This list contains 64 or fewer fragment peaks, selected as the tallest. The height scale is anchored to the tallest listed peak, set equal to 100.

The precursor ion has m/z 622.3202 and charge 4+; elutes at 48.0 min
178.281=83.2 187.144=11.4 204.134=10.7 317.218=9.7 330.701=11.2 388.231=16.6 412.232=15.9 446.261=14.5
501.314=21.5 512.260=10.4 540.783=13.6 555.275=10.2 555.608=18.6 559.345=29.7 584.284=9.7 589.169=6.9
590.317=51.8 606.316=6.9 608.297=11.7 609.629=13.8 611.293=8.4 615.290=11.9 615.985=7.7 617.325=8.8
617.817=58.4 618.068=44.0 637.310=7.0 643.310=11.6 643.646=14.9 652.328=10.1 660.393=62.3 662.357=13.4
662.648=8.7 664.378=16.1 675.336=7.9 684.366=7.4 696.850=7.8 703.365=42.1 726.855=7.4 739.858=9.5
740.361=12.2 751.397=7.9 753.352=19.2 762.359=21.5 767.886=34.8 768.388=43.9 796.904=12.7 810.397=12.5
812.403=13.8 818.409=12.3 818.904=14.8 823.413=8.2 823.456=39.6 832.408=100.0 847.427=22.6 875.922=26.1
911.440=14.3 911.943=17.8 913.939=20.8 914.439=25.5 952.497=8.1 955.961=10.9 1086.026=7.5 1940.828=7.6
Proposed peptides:
1. LYRSFRQEVPEEEYTIELGK - confident
Modified residues: none; Theoretical neutral mass: 2485.2489 Da; Error: +1.1 ppm; Protein match: Pyruvate dehydrogenase E1 component subunit beta (pdhB, P21882); Position in protein: 176-195; Taxon: Bacillus subtilis
Fragment matches:
y2+: 204.13
y3+: 317.22
y6++: 330.70
b6++: 412.23
y4+: 446.26
b12+++: 512.26
b8++: 540.78
b13+++: 555.28
b13+++ M+1: 555.61
y5+: 559.35
b9++: 590.32
b14+++: 609.63
parent-H2O++++: 617.82
parent-NH3++++: 618.07
b15+++: 643.31
b15+++ M+1: 643.65
y6+: 660.39
b11++: 703.37
b12++: 767.89
b12++ M+1: 768.39
b6+: 823.46
b13++: 832.41
b14++: 913.94
b14++ M+1: 914.44
y8+: 952.50

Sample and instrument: The origin of the sample is Bacillus subtilis subsp. subtilis str. 168. Sample conditions: strain: 168; material: cells, soluble proteome; treatment: in-cell crosslinking with DSSO; extract: crosslinked peptides enriched by cation exchange and size exclusion chromatography. Proteins were subjected to digestion with trypsin. The measurements were made on Orbitrap Fusion Lumos.